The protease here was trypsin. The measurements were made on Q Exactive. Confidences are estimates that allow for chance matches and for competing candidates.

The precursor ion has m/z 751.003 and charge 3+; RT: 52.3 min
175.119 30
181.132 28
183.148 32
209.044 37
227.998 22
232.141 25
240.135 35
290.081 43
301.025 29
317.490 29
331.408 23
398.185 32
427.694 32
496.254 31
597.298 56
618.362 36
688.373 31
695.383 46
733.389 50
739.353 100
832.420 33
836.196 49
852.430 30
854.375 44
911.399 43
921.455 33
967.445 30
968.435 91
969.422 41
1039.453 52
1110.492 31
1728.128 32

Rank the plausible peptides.
M[Oxidation]HLVNQIC[Carbamidomethyl]EAAGGPC[Carbamidomethyl]TYTGR (confidence 99%)

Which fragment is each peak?
- b6, 739.353
- y9, 968.435
- y5, 597.298
- y10, 1039.453
- y7, 854.375
- y8, 911.399
- internal-C[Carbamidomethyl]E, 290.081
- y7(2+), 427.694
- b3, 398.185
- y11, 1110.492
- y4, 496.254
- b7, 852.430
- y1, 175.119
- y2, 232.141

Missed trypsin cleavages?
It has none.